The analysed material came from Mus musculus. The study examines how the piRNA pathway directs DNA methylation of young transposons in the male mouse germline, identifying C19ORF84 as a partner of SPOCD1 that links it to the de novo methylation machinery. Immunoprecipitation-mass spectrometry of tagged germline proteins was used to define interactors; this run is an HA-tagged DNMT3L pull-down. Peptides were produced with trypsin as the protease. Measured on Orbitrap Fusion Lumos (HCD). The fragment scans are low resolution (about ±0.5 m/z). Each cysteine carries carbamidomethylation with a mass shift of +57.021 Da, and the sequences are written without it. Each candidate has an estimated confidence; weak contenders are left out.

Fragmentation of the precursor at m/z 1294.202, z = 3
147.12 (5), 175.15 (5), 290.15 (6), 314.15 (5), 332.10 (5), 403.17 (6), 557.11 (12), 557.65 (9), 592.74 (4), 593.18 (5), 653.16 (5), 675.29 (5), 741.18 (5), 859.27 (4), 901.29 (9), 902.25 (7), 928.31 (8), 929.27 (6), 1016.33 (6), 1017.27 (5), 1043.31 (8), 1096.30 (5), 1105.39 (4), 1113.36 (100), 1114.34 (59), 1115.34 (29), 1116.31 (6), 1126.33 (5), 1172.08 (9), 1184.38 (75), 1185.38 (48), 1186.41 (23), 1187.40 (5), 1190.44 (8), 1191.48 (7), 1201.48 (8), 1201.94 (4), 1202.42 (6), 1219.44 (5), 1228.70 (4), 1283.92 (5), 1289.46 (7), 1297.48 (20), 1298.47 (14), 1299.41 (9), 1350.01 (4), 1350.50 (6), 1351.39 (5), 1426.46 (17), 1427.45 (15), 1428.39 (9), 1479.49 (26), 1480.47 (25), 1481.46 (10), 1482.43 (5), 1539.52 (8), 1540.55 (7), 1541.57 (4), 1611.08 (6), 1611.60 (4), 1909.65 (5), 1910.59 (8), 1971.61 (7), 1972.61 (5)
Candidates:
1) TSDSFDKFDFCEPSFVTGNCLEIAPDCCQYDR (0.99)
PTMs: only the fixed ones; Molecular formula: C165H238N42O59S4; Share of listed intensity explained: 70%; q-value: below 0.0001; Protein's organism: Mus musculus; Residues the ladder does not order: T1-D6, K7-F8, P13-V16, T17-C20, C28-Y30
Fragment assignments:
  175.15 y1
  290.15 y2
  557.11 y8²⁺
  592.74 y9²⁺
  653.16 b6
  741.18 y5
  901.29 y6
  928.31 b8
  929.27 b8 13C
  1016.33 y7
  1043.31 b9
  1096.30 y8-NH3
  1113.36 y8
  1114.34 y8 13C
  1184.38 y9
  1185.38 y9 13C
  1190.44 b10
  1191.48 b10 13C
  1201.48 y20²⁺
  1297.48 y10
  1298.47 y10 13C
  1350.50 b11
  1351.39 b11 13C
  1426.46 y11
  1427.45 y11 13C
  1479.49 b12
  1480.47 b12 13C
  1539.52 y12
  1540.55 y12 13C
  1909.65 b16
  1971.61 y16
  1972.61 y16 13C